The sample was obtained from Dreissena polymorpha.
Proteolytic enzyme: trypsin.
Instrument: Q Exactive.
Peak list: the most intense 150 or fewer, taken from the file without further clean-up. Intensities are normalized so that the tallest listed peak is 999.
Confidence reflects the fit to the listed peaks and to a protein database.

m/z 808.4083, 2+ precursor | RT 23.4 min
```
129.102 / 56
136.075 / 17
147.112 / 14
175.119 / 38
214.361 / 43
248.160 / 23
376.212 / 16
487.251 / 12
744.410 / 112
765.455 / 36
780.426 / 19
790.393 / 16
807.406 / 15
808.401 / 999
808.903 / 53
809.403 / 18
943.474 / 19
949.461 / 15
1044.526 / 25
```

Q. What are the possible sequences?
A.
1. GGGSANKTYLYQQTK, probability 99%

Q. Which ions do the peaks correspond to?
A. parent^2 at 808.401, y1-H2O at 129.102, parent^2 iso1 at 808.903, y8 at 1044.526, y2 at 248.160, y7 at 943.474, y6 at 780.426, parent^2 iso2 at 809.403, Y immonium at 136.075, y3 at 376.212, b10 at 949.461, y1 at 147.112, y4-NH3 at 487.251

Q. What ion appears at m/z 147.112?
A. You are looking at y1 at m/z 147.112, which corresponds to the last residue (K), charge 1+.

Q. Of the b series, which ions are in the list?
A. b10.